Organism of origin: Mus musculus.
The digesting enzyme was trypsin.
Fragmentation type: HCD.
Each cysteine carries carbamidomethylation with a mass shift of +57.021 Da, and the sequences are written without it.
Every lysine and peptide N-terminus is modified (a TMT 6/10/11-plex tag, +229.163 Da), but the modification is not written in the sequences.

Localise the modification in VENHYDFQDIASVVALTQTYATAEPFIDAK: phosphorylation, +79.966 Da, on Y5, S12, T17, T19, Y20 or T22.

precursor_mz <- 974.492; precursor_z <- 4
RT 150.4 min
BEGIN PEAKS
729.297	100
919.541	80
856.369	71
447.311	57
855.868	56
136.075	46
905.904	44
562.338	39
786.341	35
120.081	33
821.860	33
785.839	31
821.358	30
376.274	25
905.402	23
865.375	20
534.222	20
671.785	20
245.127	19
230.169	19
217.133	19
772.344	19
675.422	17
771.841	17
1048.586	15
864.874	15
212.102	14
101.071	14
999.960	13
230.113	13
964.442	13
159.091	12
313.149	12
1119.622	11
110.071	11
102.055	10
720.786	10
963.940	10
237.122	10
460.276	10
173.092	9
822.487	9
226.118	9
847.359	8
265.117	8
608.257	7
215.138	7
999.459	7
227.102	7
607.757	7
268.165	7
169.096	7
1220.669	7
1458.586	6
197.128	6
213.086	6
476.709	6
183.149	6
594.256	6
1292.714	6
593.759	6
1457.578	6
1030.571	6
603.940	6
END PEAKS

Y5 accounts for b9 2+ at 729.297, b10 2+ at 785.839 and b11 2+ at 821.358, which S12 cannot do. Y5 fits b9 2+ at 729.297, b10 2+ at 785.839 and b11 2+ at 821.358; the alternative, T17, fails to. A modification at Y5 accounts for b9 2+ at 729.297, b10 2+ at 785.839 and b11 2+ at 821.358, whereas one at T19 does not. So it is Y5: VENHY[+79.9663]DFQDIASVVALTQTYATAEPFIDAK.

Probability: 0.90
Ion assignments:
b9 2+ 729.297
y6 919.541
b12-H2O 2+ iso1 856.369
y2 447.311
b12-H2O 2+ 855.868
imm(Y) 136.075
b13-H2O 2+ iso1 905.904
y3 562.338
b10 2+ iso1 786.341
imm(F) 120.081
b11 2+ iso1 821.860
b10 2+ 785.839
b11 2+ 821.358
y1 376.274
b13-H2O 2+ 905.402
b12 2+ iso1 865.375
b6 2+ 534.222
b8 2+ 671.785
internal PF 245.127
intact tag 230.169
internal PF-CO 217.133
y4 675.422
y7 1048.586
b12 2+ 864.874
internal TQ-H2O 212.102
imm(Q) 101.071
b15 2+ iso1 999.960
internal TQ 230.113
b14 2+ iso1 964.442
y8 1119.622
imm(H) 110.071
imm(E) 102.055
b9-NH3 2+ 720.786
b14 2+ 963.940
internal TY-CO 237.122
y6 2+ 460.276
internal AT 173.092
y5 822.487
internal TY 265.117
b7 2+ iso1 608.257
internal LT 215.138
b15 2+ 999.459
internal EP 227.102
b7 2+ 607.757
y9 1220.669
b9 iso1 1458.586
internal LT-H2O 197.128
b5 2+ 476.709
b9 1457.578
y7-H2O 1030.571